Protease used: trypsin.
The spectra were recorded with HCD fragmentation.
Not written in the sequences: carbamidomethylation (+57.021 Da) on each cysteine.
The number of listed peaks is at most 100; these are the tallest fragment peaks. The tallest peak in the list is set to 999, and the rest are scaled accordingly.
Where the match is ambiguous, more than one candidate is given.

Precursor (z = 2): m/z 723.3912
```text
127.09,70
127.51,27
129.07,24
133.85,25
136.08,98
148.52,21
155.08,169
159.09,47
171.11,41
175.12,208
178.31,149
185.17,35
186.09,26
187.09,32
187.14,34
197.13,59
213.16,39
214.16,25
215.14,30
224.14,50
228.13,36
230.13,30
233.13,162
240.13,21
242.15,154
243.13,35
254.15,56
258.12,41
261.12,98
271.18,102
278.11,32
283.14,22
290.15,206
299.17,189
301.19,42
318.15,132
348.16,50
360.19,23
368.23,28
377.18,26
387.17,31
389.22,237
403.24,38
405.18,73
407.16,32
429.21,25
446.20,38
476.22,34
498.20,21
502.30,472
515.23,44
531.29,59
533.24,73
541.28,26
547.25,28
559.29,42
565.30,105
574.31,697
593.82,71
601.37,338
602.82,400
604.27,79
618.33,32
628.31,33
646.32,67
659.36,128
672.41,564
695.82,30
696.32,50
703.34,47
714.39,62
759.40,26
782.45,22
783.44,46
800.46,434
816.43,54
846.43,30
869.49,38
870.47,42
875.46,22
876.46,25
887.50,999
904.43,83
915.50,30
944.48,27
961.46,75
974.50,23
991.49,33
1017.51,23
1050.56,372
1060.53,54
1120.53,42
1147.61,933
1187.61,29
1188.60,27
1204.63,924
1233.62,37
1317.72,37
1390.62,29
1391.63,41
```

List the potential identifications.
GAIGPYSQAVLVDR
P(correct): 99%

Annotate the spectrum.
int(GP-CO) at 127.09 | b2 at 129.07 | Y immonium at 136.08 | int(GP) at 155.08 | int(IG) at 171.11 | y1 at 175.12 | int(VL-CO) at 185.17 | int(VL) at 213.16 | a3 at 214.16 | b3-H2O at 224.14 | int(PY-CO) at 233.13 | b3 at 242.15 | int(PY) at 261.12 | a4 at 271.18 | y2 at 290.15 | b4 at 299.17 | int(GPY) at 318.15 | int(PYS) at 348.16 | y3 at 389.22 | int(GPYS) at 405.18 | int(PYSQ) at 476.22 | y4 at 502.30 | a6 at 531.29 | b6-H2O at 541.28 | int(PYSQA) at 547.25 | b6 at 559.29 | y10-H2O++ at 565.30 | y10++ at 574.31 | y11-H2O++ at 593.82 | y5 at 601.37 | y11++ at 602.82 | a7 at 618.33 | b7-H2O at 628.31 | b7 at 646.32 | y12++ at 659.36 | y6 at 672.41 | p-H2O++ at 714.39 | y7-H2O at 782.45 | y7-NH3 at 783.44 | y7 at 800.46 | y8-H2O at 869.49 | y8-NH3 at 870.47 | y8 at 887.50 | b10 at 944.48 | y9 at 1050.56 | y10 at 1147.61 | y11-NH3 at 1187.61 | y11 at 1204.63 | y12 at 1317.72

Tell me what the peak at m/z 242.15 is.
m/z 242.15 is due to b3, that is, the first 3 residues (GAI), charge 1+.